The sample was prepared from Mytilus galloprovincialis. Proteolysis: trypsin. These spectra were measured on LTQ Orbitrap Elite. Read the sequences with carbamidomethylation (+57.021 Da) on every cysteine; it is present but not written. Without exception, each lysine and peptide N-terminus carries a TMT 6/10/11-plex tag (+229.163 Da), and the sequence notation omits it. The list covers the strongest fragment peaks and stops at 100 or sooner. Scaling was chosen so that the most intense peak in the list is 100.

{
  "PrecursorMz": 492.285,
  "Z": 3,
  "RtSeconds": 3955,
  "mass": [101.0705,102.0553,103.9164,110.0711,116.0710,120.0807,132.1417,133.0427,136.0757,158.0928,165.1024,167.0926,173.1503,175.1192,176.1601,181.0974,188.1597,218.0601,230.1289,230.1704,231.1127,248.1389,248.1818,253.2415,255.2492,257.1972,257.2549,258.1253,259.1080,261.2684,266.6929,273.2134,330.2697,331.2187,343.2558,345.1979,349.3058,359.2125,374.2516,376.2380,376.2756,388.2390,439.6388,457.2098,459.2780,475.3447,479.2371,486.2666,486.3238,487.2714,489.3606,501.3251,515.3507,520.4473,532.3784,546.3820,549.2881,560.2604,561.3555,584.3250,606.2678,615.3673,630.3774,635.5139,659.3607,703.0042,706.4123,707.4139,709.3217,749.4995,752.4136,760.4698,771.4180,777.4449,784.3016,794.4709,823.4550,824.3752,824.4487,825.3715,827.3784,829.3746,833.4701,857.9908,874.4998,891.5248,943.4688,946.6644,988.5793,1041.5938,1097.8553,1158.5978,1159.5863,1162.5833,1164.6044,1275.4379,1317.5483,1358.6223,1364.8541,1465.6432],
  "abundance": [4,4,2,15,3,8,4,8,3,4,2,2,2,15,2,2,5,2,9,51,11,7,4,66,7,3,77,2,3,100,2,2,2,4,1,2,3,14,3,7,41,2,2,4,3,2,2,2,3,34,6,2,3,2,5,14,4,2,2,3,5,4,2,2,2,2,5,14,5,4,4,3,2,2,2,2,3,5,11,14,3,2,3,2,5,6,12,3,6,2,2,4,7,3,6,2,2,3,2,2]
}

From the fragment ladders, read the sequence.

The neutral mass is 1473.833 Da for the 3+ precursor at m/z 492.285.

y ladder, starting at 19.018 for water plus a proton, read from the C-terminus:
y1 175.1192: +156.1014 = R
y2 532.3784: +357.2592 = K(+229.16)
y4 794.4709: +262.0925 = a gap consistent with D + F, or M + M
y5 891.5248: +97.0539 = P
y6 988.5793: +97.0545 = P
End of the y ladder to MH+: 486.26 = a gap consistent with A + W, or C(+57.02) + P, or E + Q, after taking off the terminal +229.16

The b ladder begins at 1.007 (a proton) and is read from the N-terminus:
b1 359.2125: +358.2052 = E with the terminal +229.16
b2 487.2714: +128.0589 = Q
b3 584.3250: +97.0536 = P
b? 943.4688: +359.1438 = unidentified residues
Subtract the last b ion from the whole peptide (MH+, less water): 513.36 = a gap consistent with K(+229.16) + R

These singly charged ions give only part of the sequence: EQPP<262.0925>KR.

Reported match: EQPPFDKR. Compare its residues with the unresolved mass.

Gap 262.0925 -> FD (262.095)
Its calculated mass is 1473.835 Da, and the precursor gives 1473.833.

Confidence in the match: 0.99
Annotation:
175.12  y(1)
532.38  y(2)
266.69  y(2)(2+)
794.47  y(4)
891.52  y(5)
988.58  y(6)
359.21  b(1)
487.27  b(2)
584.33  b(3)
943.47  b(6)
158.09  y(1)-17
515.35  y(2)-17
630.38  y(3)-17
777.44  y(4)-17
874.50  y(5)-17
331.22  a(1)
459.28  a(2)
101.07  imm. Q
102.06  imm. E
120.08  imm. F
230.17  tag ion